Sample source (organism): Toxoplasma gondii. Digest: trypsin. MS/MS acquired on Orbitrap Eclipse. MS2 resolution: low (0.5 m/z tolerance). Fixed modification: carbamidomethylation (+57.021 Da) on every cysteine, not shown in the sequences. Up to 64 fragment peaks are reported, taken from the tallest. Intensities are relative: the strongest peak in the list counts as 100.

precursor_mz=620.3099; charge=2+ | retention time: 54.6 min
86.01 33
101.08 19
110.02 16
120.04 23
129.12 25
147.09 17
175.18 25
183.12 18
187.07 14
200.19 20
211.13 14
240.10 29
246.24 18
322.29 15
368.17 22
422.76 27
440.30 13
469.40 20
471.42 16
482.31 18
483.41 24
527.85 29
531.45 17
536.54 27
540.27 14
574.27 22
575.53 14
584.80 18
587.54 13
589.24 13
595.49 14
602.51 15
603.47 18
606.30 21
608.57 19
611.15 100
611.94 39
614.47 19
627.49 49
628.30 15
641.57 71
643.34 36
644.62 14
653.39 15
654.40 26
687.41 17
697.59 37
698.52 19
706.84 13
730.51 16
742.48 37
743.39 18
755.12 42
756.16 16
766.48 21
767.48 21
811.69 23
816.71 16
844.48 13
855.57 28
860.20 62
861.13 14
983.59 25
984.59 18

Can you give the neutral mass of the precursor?
M = (m/z − 1.00728) × 2 = 1238.605 Da.

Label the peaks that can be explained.
m/z 86.01: imm. L/I
m/z 101.08: a1
m/z 120.04: imm. F
m/z 175.18: y1
m/z 322.29: y2
m/z 368.17: b3-NH3
m/z 469.40: y3
m/z 540.27: y4
m/z 595.49: b5-H2O
m/z 611.15: prec-H2O++
m/z 627.49: y5
m/z 628.30: y5 isotope
m/z 742.48: y6
m/z 743.39: y6 isotope
m/z 855.57: y7
m/z 983.59: y8
m/z 984.59: y8 isotope

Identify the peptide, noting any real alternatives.
- QQQLDSAFFR: 0.99

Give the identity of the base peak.
The peak at m/z 611.15 is prec-H2O++: the whole peptide after loss of water.

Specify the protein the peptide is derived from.
Uncharacterized protein (TGME49_287180, S8F8A7), residues 1814 to 1823.

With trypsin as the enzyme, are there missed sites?
Count: 0.

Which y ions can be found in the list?
y1, y2, y3, y4, y5, y6, y7 and y8.